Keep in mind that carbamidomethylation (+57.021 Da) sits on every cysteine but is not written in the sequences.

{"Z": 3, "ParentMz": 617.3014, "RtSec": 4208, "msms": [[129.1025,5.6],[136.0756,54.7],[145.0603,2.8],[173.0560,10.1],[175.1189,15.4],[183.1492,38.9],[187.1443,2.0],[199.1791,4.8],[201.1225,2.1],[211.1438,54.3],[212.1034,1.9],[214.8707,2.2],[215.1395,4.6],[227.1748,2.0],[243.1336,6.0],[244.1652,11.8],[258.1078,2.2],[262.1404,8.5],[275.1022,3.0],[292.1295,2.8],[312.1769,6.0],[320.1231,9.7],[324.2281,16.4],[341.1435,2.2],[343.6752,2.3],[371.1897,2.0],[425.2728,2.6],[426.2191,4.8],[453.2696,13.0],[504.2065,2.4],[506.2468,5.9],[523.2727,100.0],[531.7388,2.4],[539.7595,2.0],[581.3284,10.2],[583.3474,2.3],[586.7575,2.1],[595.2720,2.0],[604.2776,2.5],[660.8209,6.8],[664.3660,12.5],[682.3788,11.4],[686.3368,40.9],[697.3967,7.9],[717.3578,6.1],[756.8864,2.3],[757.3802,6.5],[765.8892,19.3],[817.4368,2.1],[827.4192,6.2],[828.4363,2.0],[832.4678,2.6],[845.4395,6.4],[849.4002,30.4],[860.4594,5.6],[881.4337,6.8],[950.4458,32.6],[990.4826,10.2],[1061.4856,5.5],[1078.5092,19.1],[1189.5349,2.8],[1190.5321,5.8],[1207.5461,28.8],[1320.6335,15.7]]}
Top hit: DGFPLIEQTYYPNHR [99%]
Modifications: none; Formula: C85H120N22O25; Calculated mass: 1848.8795 Da; Error: +1.6 ppm; Share of listed intensity explained: 86%; Cleavages seen: 13 of 14; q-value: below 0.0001; From protein: ATP-grasp domain-containing protein (A0A7M7QMB8); Position in protein: 206-220; Taxon: Nasonia vitripennis; Neutral mass: 1848.882 Da; Order taken from the database: D1-G2
Explained peaks: y4 523.2727, Imm-Y 136.0756, internal-PL 211.1438, y5 686.3368, internal-PL-CO 183.1492, y7 950.4458, y6 849.4002, y9 1207.5461, y12++ 765.8892, y8 1078.5092, internal-PLI 324.2281, y10 1320.6335, y1 175.1189, internal-PLIE 453.2696, internal-PLIEQT 682.3788, internal-PLIEQ 581.3284, b2 173.0560, b3 320.1231, y4++ 262.1404, y10++ 660.8209, y12-NH3++ 757.3802, y11++ 717.3578, y2 312.1769, internal-IE 243.1336, y4-NH3 506.2468, y9-NH3 1190.5321, y8-NH3 1061.4856, y3 426.2191, internal-LI-CO 199.1791, internal-IE-CO 215.1395, y9-H2O 1189.5349, a2 145.0603, a3 292.1295, y9++ 604.2776, y12-H2O++ 756.8864, y5++ 343.6752, internal-EQ 258.1078, internal-LI 227.1748, internal-IEQ 371.1897, y9-H2O++ 595.2720, y8++ 539.7595, internal-PN 212.1034

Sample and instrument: Species sampled: Nasonia vitripennis. Digestion protease: trypsin. Analysis was carried out on Q Exactive HF.